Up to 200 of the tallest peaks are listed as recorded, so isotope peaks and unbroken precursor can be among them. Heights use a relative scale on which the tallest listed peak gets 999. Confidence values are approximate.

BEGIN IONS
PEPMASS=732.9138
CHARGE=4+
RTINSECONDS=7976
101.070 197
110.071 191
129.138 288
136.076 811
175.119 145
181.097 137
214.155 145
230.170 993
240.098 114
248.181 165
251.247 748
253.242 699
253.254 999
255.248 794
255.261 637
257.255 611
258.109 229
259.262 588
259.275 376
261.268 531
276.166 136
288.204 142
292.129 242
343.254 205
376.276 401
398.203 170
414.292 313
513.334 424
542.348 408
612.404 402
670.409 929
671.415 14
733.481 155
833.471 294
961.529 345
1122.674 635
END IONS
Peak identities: 101.070 -> Q immonium, 110.071 -> H immonium, 129.138 -> tag reporter, 136.076 -> Y immonium, 230.170 -> cleaved tag, 343.254 -> b1, 376.276 -> y1, 398.203 -> PTAQ internal, 414.292 -> b2, 513.334 -> y2, 542.348 -> b3, 612.404 -> y3, 670.409 -> b4, 671.415 -> b4 isotope, 833.471 -> b5, 961.529 -> b6, 1122.674 -> y8
Potential peptides:
  (tmt)-LAQQYQLAYQEQIPTAQIVHK(tmt) [firm]
Explained intensity: 48%
Backbone bonds with an ion: 10 of 20
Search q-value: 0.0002
Protein: Proteasome subunit alpha type-2 (MGAL_10B088787, A0A8B6EMV2)
Location: 96-116
Taxon: Mytilus galloprovincialis
Residues the ladder does not order: L7-I13, P14-I18

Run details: Sample from Mytilus galloprovincialis. Experimental condition: material: oocytes; multiplexed conditions: seawater control, DMSO 1.5 M, ethylene glycol 1.5 M, each cryoprotectant with flash freezing or monitored slow freezing; fraction: 6. Digestion enzyme: trypsin. Mass spectrometer used: LTQ Orbitrap Elite.